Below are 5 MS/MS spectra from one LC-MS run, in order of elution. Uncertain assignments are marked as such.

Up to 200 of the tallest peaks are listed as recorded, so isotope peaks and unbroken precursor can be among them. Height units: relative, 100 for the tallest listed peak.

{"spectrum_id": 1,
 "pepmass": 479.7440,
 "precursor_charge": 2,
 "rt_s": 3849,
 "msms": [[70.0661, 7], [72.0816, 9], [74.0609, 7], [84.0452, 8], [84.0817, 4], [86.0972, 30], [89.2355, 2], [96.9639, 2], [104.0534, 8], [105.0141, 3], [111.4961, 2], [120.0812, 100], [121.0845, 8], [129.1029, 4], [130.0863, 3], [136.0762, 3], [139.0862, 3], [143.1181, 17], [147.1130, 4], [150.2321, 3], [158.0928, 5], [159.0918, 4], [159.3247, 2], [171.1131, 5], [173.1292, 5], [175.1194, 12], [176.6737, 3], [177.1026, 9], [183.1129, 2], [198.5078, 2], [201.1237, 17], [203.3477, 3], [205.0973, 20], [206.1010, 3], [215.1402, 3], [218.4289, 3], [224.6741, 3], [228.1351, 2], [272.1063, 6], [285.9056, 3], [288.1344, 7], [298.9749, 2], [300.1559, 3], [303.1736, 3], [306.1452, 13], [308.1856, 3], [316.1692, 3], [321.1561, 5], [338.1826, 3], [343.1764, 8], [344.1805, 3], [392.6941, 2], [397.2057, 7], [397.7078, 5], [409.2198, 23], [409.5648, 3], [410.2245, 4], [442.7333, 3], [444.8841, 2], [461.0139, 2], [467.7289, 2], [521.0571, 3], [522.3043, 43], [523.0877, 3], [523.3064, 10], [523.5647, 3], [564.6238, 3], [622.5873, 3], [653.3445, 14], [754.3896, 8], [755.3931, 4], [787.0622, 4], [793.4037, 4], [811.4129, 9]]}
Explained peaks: 74.0609 = imm T; 86.0972 = imm L/I; 104.0534 = imm M; 120.0812 = imm F; 121.0845 = imm F iso1; 136.0762 = imm Y; 158.0928 = y1-NH3; 175.1194 = y1; 177.1026 = a2; 205.0973 = b2; 206.1010 = b2 iso1; 288.1344 = b3-H2O; 306.1452 = b3; 316.1692 = MLA internal; 321.1561 = y2-NH3; 338.1826 = y2; 397.2057 = y7-H2O++; 397.7078 = y7-H2O++ iso1; 409.2198 = y3; 410.2245 = y3 iso1; 522.3043 = y4; 523.3064 = y4 iso1; 653.3445 = y5; 754.3896 = y6; 755.3931 = y6 iso1; 793.4037 = y7-H2O; 811.4129 = y7
Plausible peptides:
#1 FGTMLAYR - 99%
Mass error: -0.8 ppm

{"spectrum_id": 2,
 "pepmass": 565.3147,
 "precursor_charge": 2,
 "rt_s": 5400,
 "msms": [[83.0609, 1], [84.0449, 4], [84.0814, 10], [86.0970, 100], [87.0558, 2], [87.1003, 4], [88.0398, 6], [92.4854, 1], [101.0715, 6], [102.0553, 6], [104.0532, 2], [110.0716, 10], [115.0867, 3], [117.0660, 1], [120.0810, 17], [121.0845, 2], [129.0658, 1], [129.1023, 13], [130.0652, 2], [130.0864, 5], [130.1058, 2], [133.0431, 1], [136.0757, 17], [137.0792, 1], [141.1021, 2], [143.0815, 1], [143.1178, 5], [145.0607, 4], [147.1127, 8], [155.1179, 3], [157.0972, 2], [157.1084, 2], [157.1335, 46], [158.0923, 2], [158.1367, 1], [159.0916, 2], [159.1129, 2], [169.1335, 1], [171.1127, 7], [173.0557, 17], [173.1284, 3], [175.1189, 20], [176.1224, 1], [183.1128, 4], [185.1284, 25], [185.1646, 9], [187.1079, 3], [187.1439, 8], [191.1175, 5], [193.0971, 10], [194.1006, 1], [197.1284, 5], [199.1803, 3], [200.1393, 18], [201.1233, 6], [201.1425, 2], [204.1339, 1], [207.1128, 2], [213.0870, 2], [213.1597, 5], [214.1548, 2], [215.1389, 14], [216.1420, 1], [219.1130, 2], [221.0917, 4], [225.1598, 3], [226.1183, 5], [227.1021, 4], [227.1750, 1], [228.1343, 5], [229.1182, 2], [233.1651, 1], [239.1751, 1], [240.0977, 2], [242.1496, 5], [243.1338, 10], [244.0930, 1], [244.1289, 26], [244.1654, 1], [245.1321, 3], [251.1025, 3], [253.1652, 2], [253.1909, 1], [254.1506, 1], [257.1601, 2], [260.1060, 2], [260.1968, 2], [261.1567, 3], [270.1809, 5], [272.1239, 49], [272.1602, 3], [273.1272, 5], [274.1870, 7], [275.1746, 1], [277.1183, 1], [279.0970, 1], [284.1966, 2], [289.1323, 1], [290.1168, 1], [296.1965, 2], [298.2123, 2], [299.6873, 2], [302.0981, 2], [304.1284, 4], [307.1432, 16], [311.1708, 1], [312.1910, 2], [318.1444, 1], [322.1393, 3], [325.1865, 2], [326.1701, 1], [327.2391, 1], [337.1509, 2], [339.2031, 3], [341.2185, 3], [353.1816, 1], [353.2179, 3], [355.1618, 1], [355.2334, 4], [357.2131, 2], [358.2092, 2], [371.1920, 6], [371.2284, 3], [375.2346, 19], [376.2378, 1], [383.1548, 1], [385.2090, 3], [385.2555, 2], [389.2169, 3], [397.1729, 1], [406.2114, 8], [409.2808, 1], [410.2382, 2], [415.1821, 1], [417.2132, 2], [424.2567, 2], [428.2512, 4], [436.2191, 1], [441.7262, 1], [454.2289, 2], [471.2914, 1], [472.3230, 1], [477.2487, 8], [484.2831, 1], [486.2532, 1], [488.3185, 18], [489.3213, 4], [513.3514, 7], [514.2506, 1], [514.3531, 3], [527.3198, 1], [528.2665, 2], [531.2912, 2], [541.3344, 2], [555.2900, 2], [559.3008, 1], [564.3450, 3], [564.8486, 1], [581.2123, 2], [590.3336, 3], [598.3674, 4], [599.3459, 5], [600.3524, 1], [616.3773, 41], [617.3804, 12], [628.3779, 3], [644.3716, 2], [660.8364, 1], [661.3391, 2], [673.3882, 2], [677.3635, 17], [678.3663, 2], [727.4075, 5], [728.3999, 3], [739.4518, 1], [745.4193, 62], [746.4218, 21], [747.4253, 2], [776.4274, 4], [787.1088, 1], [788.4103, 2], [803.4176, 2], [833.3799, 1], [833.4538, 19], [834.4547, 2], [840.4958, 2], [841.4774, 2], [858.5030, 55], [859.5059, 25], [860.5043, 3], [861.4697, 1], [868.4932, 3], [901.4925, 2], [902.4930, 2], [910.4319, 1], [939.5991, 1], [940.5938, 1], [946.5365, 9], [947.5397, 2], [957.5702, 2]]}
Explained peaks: 84.0449 = imm E-H2O; 86.0970 = imm L/I; 87.1003 = imm L/I iso1; 88.0398 = a1; 101.0715 = imm Q; 102.0553 = imm E; 129.1023 = GV-CO internal; 130.1058 = GV-CO internal iso1; 145.0607 = a2; 157.0972 = GV internal; 157.1084 = y1-H2O; 158.0923 = y1-NH3; 173.0557 = b2; 173.1284 = TV-CO internal; 175.1189 = y1; 176.1224 = y1 iso1; 183.1128 = TV-H2O internal; 185.1646 = VL-CO internal; 187.1439 = LT-CO internal; 197.1284 = LT-H2O internal; 201.1233 = TV internal; 213.1597 = VL internal; 214.1548 = QL-CO internal; 215.1389 = LT internal; 216.1420 = LT internal iso1; 242.1496 = QL internal; 243.1338 = LE internal; 244.1289 = a3; 245.1321 = a3 iso1; 257.1601 = y2-NH3; 270.1809 = GVL internal; 272.1239 = b3; 273.1272 = b3 iso1; 274.1870 = y2; 299.6873 = y5-H2O++; 353.1816 = LEQ-H2O internal; 357.2131 = a4; 358.2092 = y3-NH3; 371.1920 = LEQ internal; 375.2346 = y3; 376.2378 = y3 iso1; 385.2090 = b4; 471.2914 = y4-NH3; 486.2532 = a5; 488.3185 = y4; 489.3213 = y4 iso1; 514.2506 = b5; 598.3674 = y5-H2O; 599.3459 = y5-NH3; 600.3524 = y5-NH3 iso1; 616.3773 = y5; 617.3804 = y5 iso1; 727.4075 = y6-H2O; 728.3999 = y6-NH3; 745.4193 = y6; 746.4218 = y6 iso1; 747.4253 = y6 iso2; 840.4958 = y7-H2O; 841.4774 = y7-NH3; 858.5030 = y7; 859.5059 = y7 iso1; 860.5043 = y7 iso2; 957.5702 = y8
Plausible peptides:
#1 DGVLEQLTVR - 99%
Mass error: +0.8 ppm

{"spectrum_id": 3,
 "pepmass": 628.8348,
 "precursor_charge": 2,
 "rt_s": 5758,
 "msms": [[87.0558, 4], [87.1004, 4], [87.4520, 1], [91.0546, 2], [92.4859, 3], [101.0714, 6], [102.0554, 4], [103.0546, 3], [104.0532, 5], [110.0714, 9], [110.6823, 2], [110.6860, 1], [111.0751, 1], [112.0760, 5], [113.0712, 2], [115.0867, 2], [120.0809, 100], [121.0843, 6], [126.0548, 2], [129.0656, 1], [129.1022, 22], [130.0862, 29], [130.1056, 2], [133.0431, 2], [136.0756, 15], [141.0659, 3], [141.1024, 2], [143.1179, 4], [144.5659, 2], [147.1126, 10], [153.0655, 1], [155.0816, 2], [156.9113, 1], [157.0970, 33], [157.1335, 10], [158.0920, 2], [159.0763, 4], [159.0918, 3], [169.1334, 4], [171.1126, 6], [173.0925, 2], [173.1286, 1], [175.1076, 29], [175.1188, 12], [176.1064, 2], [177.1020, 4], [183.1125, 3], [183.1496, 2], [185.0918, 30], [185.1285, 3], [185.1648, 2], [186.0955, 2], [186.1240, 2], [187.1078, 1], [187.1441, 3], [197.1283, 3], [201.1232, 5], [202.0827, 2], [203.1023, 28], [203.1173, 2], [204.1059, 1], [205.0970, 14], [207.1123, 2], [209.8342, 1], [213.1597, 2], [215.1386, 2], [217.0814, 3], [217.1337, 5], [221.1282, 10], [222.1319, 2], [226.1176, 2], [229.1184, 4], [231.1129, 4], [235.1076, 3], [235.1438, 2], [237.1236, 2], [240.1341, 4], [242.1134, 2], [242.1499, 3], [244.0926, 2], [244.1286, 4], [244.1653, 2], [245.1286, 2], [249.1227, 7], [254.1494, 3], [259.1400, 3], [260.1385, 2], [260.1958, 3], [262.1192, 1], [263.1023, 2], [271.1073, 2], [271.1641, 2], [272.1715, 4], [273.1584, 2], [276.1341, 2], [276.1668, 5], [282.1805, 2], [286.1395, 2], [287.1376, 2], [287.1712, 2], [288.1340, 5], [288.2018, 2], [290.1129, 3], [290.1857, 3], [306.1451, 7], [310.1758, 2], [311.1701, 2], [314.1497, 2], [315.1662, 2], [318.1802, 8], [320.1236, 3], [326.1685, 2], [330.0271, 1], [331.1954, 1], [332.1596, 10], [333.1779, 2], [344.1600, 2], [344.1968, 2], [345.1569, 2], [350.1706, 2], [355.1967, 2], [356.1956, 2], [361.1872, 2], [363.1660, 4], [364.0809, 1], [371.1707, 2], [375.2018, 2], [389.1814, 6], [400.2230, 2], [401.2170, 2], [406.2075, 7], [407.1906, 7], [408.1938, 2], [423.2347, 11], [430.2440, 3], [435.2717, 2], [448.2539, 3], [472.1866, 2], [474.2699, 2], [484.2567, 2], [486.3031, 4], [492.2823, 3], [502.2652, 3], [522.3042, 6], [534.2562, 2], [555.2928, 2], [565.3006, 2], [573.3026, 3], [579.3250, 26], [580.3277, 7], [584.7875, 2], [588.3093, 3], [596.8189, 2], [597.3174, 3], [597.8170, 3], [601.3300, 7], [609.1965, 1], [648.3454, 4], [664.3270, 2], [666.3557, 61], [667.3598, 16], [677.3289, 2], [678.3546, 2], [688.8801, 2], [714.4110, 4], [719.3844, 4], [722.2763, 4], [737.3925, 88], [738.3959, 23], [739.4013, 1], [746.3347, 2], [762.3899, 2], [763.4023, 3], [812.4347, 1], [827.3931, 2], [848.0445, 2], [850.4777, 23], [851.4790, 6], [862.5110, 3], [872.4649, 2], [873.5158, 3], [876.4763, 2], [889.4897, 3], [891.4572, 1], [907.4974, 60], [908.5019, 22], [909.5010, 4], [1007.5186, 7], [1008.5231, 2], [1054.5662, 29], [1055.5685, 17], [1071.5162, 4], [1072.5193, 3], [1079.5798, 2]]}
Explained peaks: 120.0809 = imm F; 121.0843 = imm F iso1; 129.1022 = GV-CO internal; 130.1056 = GV-CO internal iso1; 141.0659 = AS-H2O internal; 143.1179 = GL-CO internal; 157.0970 = GV internal; 157.1335 = LA-CO internal; 158.0920 = y1-NH3; 159.0763 = AS internal; 171.1126 = GL internal; 175.1076 = a2; 175.1188 = y1; 177.1020 = FG-CO internal; 185.0918 = b2-H2O; 185.1285 = LA internal; 186.0955 = b2-H2O iso1; 203.1023 = b2; 204.1059 = b2 iso1; 205.0970 = FG internal; 221.1282 = TF-CO internal; 222.1319 = TF-CO internal iso1; 226.1176 = SGV-H2O internal; 231.1129 = TF-H2O internal; 242.1499 = GLA internal; 244.1286 = SGV internal; 249.1227 = TF internal; 259.1400 = y2-NH3; 276.1668 = y2; 288.1340 = TFG-H2O internal; 306.1451 = TFG internal; 315.1662 = ASGV internal; 318.1802 = FGL internal; 332.1596 = b3-H2O; 350.1706 = b3; 389.1814 = b4-H2O; 406.2075 = y3-NH3; 407.1906 = b4; 408.1938 = b4 iso1; 423.2347 = y3; 502.2652 = b5-H2O; 522.3042 = y4; 573.3026 = b6-H2O; 579.3250 = y5; 580.3277 = y5 iso1; 648.3454 = y6-H2O; 666.3557 = y6; 667.3598 = y6 iso1; 719.3844 = y7-H2O; 737.3925 = y7; 738.3959 = y7 iso1; 739.4013 = y7 iso2; 850.4777 = y8; 851.4790 = y8 iso1; 889.4897 = y9-H2O; 907.4974 = y9; 908.5019 = y9 iso1; 909.5010 = y9 iso2; 1054.5662 = y10; 1055.5685 = y10 iso1
Plausible peptides:
#1 TTFGLASGVFTR - 99%
Mass error: -0.8 ppm

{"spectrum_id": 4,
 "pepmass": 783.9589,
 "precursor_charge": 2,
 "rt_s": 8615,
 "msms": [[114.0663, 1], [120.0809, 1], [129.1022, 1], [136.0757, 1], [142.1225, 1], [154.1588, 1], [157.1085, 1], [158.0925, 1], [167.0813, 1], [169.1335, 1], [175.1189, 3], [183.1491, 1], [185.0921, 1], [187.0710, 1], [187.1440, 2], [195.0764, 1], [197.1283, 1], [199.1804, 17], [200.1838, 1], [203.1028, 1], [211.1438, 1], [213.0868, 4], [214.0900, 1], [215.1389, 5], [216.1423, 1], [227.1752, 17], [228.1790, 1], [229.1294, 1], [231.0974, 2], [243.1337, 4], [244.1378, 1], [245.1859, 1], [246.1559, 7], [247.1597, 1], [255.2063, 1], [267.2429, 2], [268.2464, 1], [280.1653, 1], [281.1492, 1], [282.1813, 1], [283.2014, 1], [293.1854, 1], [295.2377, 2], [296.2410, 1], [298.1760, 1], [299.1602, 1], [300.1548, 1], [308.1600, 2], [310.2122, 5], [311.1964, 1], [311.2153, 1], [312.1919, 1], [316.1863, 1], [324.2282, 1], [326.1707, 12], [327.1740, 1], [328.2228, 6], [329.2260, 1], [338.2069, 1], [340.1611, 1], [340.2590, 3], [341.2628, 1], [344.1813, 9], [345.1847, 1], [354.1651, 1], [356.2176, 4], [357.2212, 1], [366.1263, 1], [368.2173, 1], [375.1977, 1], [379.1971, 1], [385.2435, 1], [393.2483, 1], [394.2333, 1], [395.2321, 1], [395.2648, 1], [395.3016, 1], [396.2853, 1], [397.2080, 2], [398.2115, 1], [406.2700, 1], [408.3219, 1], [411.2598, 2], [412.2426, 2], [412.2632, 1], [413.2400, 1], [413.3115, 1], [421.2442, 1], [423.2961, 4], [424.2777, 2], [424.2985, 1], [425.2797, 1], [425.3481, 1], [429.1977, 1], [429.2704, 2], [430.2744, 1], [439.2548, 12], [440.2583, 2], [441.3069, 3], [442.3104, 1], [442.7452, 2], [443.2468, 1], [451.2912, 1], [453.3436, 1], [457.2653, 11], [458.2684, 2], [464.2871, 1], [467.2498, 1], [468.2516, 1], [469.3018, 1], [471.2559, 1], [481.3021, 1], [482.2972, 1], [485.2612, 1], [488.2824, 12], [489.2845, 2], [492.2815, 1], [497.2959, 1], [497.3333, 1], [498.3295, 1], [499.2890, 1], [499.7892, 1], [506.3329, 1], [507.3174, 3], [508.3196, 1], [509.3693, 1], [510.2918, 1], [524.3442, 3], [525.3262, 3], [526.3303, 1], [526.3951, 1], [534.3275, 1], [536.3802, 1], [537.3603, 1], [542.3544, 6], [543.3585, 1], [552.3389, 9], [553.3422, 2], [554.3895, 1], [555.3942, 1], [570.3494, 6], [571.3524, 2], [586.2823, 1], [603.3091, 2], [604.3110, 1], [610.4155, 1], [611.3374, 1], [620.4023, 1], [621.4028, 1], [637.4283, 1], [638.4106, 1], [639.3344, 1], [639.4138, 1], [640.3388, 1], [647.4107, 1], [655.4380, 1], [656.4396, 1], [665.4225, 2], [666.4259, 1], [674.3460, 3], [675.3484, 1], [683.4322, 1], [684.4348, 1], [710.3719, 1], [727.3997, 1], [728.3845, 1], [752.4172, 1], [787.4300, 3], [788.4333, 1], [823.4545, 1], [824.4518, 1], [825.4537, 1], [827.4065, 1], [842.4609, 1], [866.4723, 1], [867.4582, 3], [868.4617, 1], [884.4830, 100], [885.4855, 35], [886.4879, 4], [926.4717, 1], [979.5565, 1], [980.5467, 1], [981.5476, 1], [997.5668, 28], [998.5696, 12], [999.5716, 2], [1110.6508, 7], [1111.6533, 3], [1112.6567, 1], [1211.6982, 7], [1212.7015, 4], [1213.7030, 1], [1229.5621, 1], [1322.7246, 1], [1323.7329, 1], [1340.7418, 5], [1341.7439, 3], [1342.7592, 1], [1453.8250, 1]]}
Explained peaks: 157.1085 = y1-H2O; 158.0925 = y1-NH3; 175.1189 = y1; 183.1491 = LP-CO internal; 187.0710 = AD internal; 187.1440 = TL-CO internal; 197.1283 = TL-H2O internal; 199.1804 = a2; 200.1838 = a2 iso1; 203.1028 = ET-CO internal; 211.1438 = LP internal; 213.0868 = ET-H2O internal; 214.0900 = ET-H2O internal iso1; 215.1389 = TL internal; 216.1423 = TL internal iso1; 227.1752 = b2; 228.1790 = b2 iso1; 229.1294 = y2-NH3; 231.0974 = ET internal; 243.1337 = LE internal; 244.1378 = LE internal iso1; 246.1559 = y2; 247.1597 = y2 iso1; 282.1813 = PLA internal; 300.1548 = LAD internal; 324.2282 = LLP internal; 326.1707 = LET-H2O internal; 327.1740 = LET-H2O internal iso1; 328.2228 = a3; 329.2260 = a3 iso1; 338.2069 = b3-H2O; 344.1813 = LET internal; 345.1847 = LET internal iso1; 356.2176 = b3; 357.2212 = b3 iso1; 375.1977 = y3; 395.2648 = LPLA internal; 397.2080 = PLAD internal; 398.2115 = PLAD internal iso1; 413.2400 = LADL internal; 429.1977 = ADLE internal; 429.2704 = a4; 430.2744 = a4 iso1; 439.2548 = b4-H2O; 440.2583 = b4-H2O iso1; 442.7452 = y8++; 443.2468 = y8++ iso1; 457.2653 = b4; 458.2684 = b4 iso1; 471.2559 = y4-NH3; 488.2824 = y4; 489.2845 = y4 iso1; 499.2890 = y9++; 499.7892 = y9++ iso1; 510.2918 = PLADL internal; 542.3544 = a5; 543.3585 = a5 iso1; 552.3389 = b5-H2O; 553.3422 = b5-H2O iso1; 570.3494 = b5; 571.3524 = b5 iso1; 586.2823 = y5-NH3; 603.3091 = y5; 604.3110 = y5 iso1; 639.3344 = PLADLE internal; 640.3388 = PLADLE internal iso1; 655.4380 = a6; 656.4396 = a6 iso1; 665.4225 = b6-H2O; 666.4259 = b6-H2O iso1; 674.3460 = y6; 675.3484 = y6 iso1; 683.4322 = b6; 684.4348 = b6 iso1; 787.4300 = y7; 788.4333 = y7 iso1; 866.4723 = y8-H2O; 867.4582 = y8-NH3; 868.4617 = y8-NH3 iso1; 884.4830 = y8; 885.4855 = y8 iso1; 886.4879 = y8 iso2; 979.5565 = y9-H2O; 980.5467 = y9-NH3; 981.5476 = y9-NH3 iso1; 997.5668 = y9; 998.5696 = y9 iso1; 999.5716 = y9 iso2; 1110.6508 = y10; 1111.6533 = y10 iso1; 1112.6567 = y10 iso2; 1211.6982 = y11; 1212.7015 = y11 iso1; 1213.7030 = y11 iso2; 1322.7246 = y12-H2O; 1323.7329 = y12-H2O iso1; 1340.7418 = y12; 1341.7439 = y12 iso1; 1453.8250 = y13
Plausible peptides:
#1 LLETLLPLADLEAR - 75%

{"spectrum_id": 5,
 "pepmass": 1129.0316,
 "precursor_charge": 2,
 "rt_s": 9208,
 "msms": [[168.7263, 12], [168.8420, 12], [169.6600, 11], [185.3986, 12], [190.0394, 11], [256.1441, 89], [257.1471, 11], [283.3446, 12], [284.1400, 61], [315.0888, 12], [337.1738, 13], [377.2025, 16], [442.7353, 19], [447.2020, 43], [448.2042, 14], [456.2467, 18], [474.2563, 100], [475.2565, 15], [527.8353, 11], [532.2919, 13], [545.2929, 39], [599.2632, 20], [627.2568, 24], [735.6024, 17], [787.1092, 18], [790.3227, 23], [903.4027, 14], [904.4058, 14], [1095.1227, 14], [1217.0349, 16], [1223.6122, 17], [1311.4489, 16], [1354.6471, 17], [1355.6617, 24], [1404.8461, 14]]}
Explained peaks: 377.2025 = y3; 447.2020 = PWY internal; 448.2042 = PWY internal iso1; 456.2467 = y4-H2O; 474.2563 = y4; 475.2565 = y4 iso1; 545.2929 = y5; 599.2632 = a5; 627.2568 = b5; 790.3227 = b6; 903.4027 = b7; 904.4058 = b7 iso1; 1223.6122 = y11; 1354.6471 = y12; 1355.6617 = y12 iso1
Plausible peptides:
#1 C[Pyro-carbamidomethyl]TVPWYIMTSEFTLAPTEK - 35%

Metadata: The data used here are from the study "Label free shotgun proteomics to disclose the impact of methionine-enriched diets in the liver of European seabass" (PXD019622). The sample analysed here came from Dicentrarchus labrax. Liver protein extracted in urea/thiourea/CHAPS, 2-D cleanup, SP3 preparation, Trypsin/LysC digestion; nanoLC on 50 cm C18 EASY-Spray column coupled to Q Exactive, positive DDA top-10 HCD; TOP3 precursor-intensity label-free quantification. Cleaved with trypsin. The mass spectrometer used for acquisition was Q Exactive.